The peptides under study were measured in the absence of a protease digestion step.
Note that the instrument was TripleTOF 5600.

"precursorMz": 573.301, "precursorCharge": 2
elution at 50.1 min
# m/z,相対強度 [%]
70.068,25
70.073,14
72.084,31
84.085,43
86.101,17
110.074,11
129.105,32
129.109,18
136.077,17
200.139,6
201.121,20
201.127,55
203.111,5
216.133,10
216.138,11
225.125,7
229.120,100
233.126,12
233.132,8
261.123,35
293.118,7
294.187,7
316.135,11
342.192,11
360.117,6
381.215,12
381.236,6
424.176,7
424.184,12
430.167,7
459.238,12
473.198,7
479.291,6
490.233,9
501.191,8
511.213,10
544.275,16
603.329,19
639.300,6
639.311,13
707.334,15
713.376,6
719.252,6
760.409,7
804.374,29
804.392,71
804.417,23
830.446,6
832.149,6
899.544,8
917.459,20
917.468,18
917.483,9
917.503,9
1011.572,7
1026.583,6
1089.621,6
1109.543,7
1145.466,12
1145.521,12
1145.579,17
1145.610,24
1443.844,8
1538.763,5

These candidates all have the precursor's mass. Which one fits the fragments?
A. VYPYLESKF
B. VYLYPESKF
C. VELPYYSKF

Best fit: C
Matched ions (b and y): 2 for A, 2 for B and 8 for C.

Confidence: confident
Fragment matches:
70.068,imm(P)
136.077,imm(Y)
201.121,a2+
229.120,b2+
294.187,y2+
381.215,y3+
424.184,int. PYY
459.238,y7++
544.275,y4+
639.311,int. PYYSK
707.334,y5+
804.392,y6+
917.483,y7+